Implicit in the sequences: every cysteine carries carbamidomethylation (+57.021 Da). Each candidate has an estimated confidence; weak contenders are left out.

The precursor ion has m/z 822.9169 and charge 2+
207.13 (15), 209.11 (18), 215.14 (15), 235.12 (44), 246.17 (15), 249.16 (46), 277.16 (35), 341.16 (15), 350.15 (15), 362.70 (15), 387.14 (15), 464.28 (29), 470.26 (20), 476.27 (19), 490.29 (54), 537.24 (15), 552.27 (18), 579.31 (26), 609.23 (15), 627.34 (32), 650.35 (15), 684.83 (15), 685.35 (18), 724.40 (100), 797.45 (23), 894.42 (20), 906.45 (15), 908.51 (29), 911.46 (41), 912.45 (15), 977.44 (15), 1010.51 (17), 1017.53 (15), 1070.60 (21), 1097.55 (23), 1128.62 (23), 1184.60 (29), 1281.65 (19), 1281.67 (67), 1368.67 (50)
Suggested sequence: IYSPSSVNFADAFVK, 65%; or LYSPSSVNFADAFVK, 35%
The sequence fits with Ile and with Leu.
Precursor neutral mass: 1643.819 Da
Explained peaks for the first candidate:
207.13 15 none
209.11 18 none
215.14 15 none
235.12 44 none
246.17 15 none
249.16 46 a2
277.16 35 b2
341.16 15 none
350.15 15 none
362.70 15 none
387.14 15 none
464.28 29 y4
470.26 20 none
476.27 19 none
490.29 54 none
537.24 15 none
552.27 18 none
579.31 26 y5
609.23 15 none
627.34 32 none
650.35 15 y6
684.83 15 y13 2+
685.35 18 none
724.40 100 none
797.45 23 none
894.42 20 y8-NH3
906.45 15 none
908.51 29 none
911.46 41 y8
912.45 15 none
977.44 15 none
1010.51 17 none
1017.53 15 none
1070.60 21 none
1097.55 23 y10
1128.62 23 none
1184.60 29 y11
1281.65 19 y12
1281.67 67 none
1368.67 50 y13

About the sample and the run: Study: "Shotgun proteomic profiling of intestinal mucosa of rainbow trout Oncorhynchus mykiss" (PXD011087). The sample material stems from Oncorhynchus mykiss. Sample conditions: material: posterior intestinal mucosa; treatment: mock exposure (sterile tryptic soya broth); time: 3 days post exposure; extract: FASP tryptic digest. Digest: trypsin. MS used: TripleTOF 5600.